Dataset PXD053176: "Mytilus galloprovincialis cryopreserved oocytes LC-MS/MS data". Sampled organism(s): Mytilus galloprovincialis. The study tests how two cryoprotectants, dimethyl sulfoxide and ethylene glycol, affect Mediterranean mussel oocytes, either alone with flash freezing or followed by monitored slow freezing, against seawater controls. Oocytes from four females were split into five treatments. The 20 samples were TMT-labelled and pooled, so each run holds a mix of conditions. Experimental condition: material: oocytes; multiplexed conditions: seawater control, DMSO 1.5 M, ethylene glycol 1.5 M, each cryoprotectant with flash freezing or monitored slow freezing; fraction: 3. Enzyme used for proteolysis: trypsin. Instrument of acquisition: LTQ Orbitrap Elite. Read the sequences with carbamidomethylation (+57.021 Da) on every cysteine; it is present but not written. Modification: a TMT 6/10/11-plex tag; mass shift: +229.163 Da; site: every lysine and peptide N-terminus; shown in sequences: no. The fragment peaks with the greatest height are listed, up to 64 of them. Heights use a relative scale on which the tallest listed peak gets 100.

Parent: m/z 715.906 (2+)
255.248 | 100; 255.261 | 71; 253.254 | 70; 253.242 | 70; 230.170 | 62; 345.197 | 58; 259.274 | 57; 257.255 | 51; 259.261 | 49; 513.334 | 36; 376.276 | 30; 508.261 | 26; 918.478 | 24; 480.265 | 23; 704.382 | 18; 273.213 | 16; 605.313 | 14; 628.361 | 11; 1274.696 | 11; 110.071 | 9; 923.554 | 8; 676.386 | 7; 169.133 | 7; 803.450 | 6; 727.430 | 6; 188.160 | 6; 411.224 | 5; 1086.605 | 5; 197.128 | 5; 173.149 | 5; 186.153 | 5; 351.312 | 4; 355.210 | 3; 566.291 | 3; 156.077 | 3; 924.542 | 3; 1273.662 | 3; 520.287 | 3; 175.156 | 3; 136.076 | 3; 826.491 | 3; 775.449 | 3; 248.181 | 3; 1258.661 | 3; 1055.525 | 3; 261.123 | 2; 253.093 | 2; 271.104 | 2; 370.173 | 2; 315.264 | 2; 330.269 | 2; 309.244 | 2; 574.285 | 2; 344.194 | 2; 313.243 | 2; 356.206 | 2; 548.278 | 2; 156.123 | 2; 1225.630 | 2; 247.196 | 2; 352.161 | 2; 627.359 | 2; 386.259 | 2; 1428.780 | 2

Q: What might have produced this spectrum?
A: {"DYPVVDHK": "confident, 99%"}

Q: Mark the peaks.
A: 376.276: y1; 513.334: y2; 628.361: y3; 727.430: y4; 826.491: y5; 923.554: y6; 1086.605: y7; 345.197: b1; 508.261: b2; 605.313: b3; 704.382: b4; 803.450: b5; 918.478: b6; 355.210: y4-H2O++; 480.265: a2; 676.386: a4; 352.161: int. VDH; 411.224: int. PVVD; 110.071: H immonium; 136.076: Y immonium; 230.170: intact tag

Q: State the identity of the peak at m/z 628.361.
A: m/z 628.361: y3, the last 3 residues (DHK), charge 1+.

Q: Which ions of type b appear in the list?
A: b1, b2, b3, b4, b5 and b6.

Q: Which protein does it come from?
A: Succinate dehydrogenase (Ubiquinone) flavoprotein subunit (MGAL_10B018239, A0A8B6D2H6), residues 57 to 64.

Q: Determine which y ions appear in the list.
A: y1, y2, y3, y4, y5, y6 and y7.